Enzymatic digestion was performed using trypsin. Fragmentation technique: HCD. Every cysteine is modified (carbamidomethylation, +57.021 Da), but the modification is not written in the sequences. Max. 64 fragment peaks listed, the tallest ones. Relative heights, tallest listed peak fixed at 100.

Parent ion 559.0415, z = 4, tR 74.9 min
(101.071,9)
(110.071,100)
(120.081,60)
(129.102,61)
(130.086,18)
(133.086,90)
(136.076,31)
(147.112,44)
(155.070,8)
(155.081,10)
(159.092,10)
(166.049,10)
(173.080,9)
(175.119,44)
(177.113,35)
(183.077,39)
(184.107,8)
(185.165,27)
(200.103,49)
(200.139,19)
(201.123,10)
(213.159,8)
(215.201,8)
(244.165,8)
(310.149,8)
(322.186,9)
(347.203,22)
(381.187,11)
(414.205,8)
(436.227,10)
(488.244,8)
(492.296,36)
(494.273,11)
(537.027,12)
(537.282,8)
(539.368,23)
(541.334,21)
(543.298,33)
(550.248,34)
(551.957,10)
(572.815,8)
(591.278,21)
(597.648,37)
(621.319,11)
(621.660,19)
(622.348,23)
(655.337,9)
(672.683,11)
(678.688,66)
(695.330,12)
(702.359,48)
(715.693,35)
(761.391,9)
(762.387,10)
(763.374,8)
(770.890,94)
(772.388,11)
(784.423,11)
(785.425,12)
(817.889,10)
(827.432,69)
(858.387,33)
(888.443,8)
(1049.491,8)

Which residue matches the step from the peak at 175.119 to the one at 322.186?
The observed gap, 147.067, agrees with the residue mass of phenylalanine (F), 147.068.

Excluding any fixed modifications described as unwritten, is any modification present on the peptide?
Nope.

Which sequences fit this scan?
AQATAHIHCVNIRPGDGLFR
Match confidence: 0.99

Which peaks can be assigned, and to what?
Imm-Q	101.071
Imm-H	110.071
Imm-F	120.081
internal PG	155.081
y1	175.119
b2-NH3	183.077
b2	200.103
internal TAH	310.149
y2	322.186
internal ATAH	381.187
y4	492.296
y14^3+	551.957
y10^2+	572.815
y15^3+	597.648
y16^3+	621.319
y11^2+	622.348
y18^3+	678.688
y12^2+	702.359
y7	761.391
y13-NH3^2+	762.387
y13^2+	770.890
y14^2+	827.432

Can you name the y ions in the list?
y1, y2, y4, y7, y10, y11, y12, y13, y14, y15, y16 and y18.